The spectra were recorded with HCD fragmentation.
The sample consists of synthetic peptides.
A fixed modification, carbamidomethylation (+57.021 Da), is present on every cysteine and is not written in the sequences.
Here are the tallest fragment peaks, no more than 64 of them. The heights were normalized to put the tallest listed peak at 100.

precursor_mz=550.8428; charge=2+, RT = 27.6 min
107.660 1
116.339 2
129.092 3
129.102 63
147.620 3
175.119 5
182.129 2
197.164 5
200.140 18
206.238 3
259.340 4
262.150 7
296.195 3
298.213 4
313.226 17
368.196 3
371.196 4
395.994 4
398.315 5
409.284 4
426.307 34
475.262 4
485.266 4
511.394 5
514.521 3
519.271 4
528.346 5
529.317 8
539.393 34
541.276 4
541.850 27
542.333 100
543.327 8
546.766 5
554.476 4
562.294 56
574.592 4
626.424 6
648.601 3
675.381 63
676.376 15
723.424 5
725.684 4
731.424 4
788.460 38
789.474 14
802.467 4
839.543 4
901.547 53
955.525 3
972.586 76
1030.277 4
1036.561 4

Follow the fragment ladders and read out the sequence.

Precursor at m/z 550.8428 and 2+, hence neutral mass 1099.671 Da.

With water plus a proton (19.018) as the starting point, the y ladder from the C-terminus reads:
y1 175.119: +156.101 = R
y2 262.150: +87.031 = S
y4 475.262: +213.112 = maybe G + R, or N + V; order not shown
y5 562.294: +87.032 = S
y6 675.381: +113.087 = L/I
y7 788.460: +113.079 = L/I
y8 901.547: +113.087 = L/I
y9 972.586: +71.039 = A
MH+ - last y ion: 128.09 = K

b series, read from the N-terminus, starting from a proton (1.007):
b2 200.140: +199.133 = maybe A + K; order not shown
b3 313.226: +113.086 = L/I
b4 426.307: +113.081 = L/I
b5 539.393: +113.086 = L/I
b6 626.424: +87.031 = S
b8 839.543: +213.119 = maybe G + R, or N + V; order not shown
Whole peptide (MH+, less water) minus the last b ion: 243.12 = maybe D + K, or R + S; order not shown

Result: KALLLS[gap 213.119]SR, incomplete where a mass is shown. Any L could be I.

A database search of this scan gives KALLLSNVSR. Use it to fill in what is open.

213.119: NV, 213.111 by calculation
Whole peptide: calculated 1099.671 Da, measured 1099.671.

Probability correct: 99%
Fragment matches:
y1: 175.119
b2-H2O: 182.129
b2: 200.140
y2: 262.150
b3-NH3: 296.195
int(ALL): 298.213
b3: 313.226
a4: 398.315
b4-NH3: 409.284
b4: 426.307
y4: 475.262
a5: 511.394
b5: 539.393
precursor-NH3^2: 542.333
y5: 562.294
b6: 626.424
y6: 675.381
y7: 788.460
b8: 839.543
y8: 901.547
y9: 972.586